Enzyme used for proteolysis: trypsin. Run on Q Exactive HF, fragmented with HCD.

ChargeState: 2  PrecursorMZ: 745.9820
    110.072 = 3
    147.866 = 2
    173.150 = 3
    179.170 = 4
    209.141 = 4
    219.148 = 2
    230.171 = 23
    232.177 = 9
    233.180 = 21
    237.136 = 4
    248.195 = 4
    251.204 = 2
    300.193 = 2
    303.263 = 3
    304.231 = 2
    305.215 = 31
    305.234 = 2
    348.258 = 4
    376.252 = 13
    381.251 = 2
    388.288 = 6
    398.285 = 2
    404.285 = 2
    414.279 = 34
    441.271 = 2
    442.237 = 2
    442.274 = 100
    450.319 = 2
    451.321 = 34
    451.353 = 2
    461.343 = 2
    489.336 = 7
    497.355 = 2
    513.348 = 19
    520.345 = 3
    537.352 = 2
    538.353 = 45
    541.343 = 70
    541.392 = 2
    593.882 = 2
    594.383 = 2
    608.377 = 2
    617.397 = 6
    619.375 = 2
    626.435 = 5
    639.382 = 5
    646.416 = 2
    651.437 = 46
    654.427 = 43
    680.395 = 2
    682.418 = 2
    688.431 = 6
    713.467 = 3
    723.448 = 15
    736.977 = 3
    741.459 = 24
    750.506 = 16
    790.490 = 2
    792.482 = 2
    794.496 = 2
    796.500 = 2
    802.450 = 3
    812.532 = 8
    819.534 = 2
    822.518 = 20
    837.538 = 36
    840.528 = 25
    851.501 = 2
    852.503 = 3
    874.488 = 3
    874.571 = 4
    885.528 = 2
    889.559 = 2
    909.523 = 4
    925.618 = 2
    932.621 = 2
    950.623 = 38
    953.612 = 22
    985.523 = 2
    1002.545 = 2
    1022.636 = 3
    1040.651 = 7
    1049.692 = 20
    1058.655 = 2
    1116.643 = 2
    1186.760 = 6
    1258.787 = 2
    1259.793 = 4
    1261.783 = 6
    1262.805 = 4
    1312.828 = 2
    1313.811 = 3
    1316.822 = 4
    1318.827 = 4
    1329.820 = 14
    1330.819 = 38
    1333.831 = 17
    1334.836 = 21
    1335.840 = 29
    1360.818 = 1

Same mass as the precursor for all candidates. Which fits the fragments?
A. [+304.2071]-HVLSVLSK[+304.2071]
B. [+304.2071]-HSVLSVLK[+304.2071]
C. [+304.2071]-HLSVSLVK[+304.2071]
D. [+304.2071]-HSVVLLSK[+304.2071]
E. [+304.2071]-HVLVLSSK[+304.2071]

Answer: A, [+304.2071]-HVLSVLSK[+304.2071].

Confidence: high
Matched peaks:
m/z 110.07: imm H
m/z 300.19: internal-VLS
m/z 305.22: tag ion
m/z 414.28: a1
m/z 442.27: b1
m/z 451.32: y1
m/z 513.35: a2
m/z 520.35: y2-H2O
m/z 538.35: y2
m/z 541.34: b2
m/z 626.44: a3
m/z 651.44: y3
m/z 654.43: b3
m/z 713.47: a4
m/z 723.45: b4-H2O
m/z 736.98: prec-H2O++
m/z 741.46: b4
m/z 750.51: y4
m/z 812.53: a5
m/z 819.53: y5-H2O
m/z 822.52: b5-H2O
m/z 837.54: y5
m/z 840.53: b5
m/z 925.62: a6
m/z 950.62: y6
m/z 953.61: b6
m/z 1022.64: b7-H2O
m/z 1040.65: b7
m/z 1049.69: y7